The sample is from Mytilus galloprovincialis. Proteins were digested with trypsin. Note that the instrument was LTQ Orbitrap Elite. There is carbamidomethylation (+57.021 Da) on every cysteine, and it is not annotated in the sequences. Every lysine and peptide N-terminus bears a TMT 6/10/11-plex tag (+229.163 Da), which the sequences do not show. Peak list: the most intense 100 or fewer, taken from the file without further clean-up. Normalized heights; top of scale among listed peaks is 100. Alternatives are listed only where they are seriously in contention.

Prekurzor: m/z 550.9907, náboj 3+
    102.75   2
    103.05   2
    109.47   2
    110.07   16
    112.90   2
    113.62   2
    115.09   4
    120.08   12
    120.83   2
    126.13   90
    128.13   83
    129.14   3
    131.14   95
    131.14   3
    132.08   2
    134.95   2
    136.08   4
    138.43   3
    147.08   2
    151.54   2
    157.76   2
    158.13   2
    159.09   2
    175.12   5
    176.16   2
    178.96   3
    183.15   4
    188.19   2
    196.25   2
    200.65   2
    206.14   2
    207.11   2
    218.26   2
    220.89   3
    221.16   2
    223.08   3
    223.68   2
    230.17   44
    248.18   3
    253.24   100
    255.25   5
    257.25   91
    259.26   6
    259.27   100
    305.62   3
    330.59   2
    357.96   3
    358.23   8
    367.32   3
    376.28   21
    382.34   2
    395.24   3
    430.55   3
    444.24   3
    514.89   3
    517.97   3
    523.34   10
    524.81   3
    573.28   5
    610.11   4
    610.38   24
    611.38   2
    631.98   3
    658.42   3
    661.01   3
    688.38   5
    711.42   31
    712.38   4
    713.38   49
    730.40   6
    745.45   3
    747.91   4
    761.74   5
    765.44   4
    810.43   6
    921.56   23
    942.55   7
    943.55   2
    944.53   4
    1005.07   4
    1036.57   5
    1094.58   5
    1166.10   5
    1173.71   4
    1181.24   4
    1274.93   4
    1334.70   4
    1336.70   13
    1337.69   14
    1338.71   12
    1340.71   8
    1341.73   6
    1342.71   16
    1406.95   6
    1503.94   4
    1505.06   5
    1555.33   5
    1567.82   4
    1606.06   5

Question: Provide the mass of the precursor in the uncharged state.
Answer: It comes to 1649.950 Da, via (m/z − 1.00728) × 3.

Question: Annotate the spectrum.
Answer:
reporter ion: 131.14
reporter ion: 126.13
reporter ion: 128.13
b4-NH3: 713.38
cleaved tag: 230.17
y4: 711.42
y3: 610.38
y6: 921.56
y1: 376.28
immonium F: 120.08
y2: 523.34
b1: 358.23
b5-NH3: 810.43
b4: 730.40
reporter ion: 131.14
reporter ion: 129.14
y3 13C: 611.38

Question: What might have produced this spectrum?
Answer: QTRDPITSFK, probability 0.99